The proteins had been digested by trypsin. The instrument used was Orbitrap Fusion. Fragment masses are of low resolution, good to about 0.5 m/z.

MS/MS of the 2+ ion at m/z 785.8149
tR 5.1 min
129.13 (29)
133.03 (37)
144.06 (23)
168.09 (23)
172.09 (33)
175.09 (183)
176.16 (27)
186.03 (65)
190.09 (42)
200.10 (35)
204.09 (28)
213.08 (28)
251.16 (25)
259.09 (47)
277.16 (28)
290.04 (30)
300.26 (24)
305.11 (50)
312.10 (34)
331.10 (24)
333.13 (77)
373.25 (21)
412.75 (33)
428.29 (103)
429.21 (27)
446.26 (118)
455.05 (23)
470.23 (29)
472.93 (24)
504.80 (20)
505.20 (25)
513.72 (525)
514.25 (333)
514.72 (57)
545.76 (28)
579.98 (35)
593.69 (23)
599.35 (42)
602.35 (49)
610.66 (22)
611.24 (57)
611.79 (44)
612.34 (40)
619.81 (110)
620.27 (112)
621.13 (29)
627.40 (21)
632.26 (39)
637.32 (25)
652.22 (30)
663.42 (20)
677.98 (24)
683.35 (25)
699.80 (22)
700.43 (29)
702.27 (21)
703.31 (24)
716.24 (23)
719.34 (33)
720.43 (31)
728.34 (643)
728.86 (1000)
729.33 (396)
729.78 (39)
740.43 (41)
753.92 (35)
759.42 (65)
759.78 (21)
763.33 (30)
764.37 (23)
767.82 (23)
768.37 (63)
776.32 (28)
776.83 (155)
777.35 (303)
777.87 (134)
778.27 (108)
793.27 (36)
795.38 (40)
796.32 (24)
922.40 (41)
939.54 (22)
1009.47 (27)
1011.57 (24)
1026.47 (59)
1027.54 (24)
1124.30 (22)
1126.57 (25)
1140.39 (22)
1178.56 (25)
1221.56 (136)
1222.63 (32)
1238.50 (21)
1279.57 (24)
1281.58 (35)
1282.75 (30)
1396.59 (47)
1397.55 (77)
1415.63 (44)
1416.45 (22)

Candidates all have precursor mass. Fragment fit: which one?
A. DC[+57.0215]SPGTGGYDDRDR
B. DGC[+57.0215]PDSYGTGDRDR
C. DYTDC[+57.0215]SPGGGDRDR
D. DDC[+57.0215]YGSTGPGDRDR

It's B: DGC[+57.0215]PDSYGTGDRDR. For the b and y ions, the match counts are 6 for A, 18 for B, 6 for C and 7 for D.

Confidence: firm
Fragment ions: 175.09 -> y1, 446.26 -> y3, 719.34 -> y6, 776.32 -> y7, 939.54 -> y8, 1026.47 -> y9, 513.72 -> y9^2, 1238.50 -> y11, 620.27 -> y11^2, 728.34 -> y13^2, 333.13 -> b3, 632.26 -> b6, 795.38 -> b7, 1281.58 -> b12, 1396.59 -> b13, 428.29 -> y3-H2O, 759.42 -> y7-NH3, 922.40 -> y8-NH3, 1009.47 -> y9-NH3, 1221.56 -> y11-NH3, 305.11 -> a3, 776.83 -> precursor-H2O^2, 796.32 -> b7 isotope, 1027.54 -> y9 isotope, 1222.63 -> y11-NH3 isotope, 1282.75 -> b12 isotope